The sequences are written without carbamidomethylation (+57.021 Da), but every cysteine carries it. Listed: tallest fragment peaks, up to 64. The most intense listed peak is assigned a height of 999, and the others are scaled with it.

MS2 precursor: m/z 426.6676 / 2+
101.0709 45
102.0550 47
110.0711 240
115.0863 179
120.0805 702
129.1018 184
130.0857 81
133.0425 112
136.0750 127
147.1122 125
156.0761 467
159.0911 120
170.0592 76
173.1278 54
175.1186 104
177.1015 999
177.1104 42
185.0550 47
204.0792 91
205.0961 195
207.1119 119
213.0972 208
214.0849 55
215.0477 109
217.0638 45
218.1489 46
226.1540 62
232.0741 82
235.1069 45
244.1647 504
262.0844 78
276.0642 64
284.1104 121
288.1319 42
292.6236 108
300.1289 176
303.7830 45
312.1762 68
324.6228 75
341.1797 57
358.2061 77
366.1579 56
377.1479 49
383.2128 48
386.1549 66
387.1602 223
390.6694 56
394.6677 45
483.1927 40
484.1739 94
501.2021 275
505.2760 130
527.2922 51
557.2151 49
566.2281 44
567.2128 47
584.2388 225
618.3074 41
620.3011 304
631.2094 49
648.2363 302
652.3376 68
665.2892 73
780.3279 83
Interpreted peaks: a2 at 177.1015, imm. F at 120.0805, y1 at 156.0761, y6 at 648.2363, y5 at 501.2021, imm. H at 110.0711, y6-CH4SO at 584.2388, y4 at 387.1602, y2 at 213.0972, b2 at 205.0961, y3 at 300.1289, y6-CH4SO++ at 292.6236, y5-NH3 at 484.1739, internal M[Oxidation]N at 262.0844, y6++ at 324.6228, y6-NH3 at 631.2094, p-CH4SO++ at 394.6677, b3-CH4SO at 288.1319, y5-H2O at 483.1927
Leading candidate: GFM[Oxidation]NSSGH
Certainty: 99%
Next best: n/a
Chemical formula: C34H49N11O13S; Calculated monoisotopic mass: 851.3232 Da; Matched intensity: 53%; Cleavages seen: 6 of 7; Observed mass: 851.321 Da; Peptide ends: one end was not made by the enzyme; Residues the ladder does not order: G1-F2

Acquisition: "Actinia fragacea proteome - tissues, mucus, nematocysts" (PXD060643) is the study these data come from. Organism of origin: Actinia fragacea. The sample was digested using trypsin. Spectra were acquired by HCD fragmentation; the instrument was Q Exactive HF.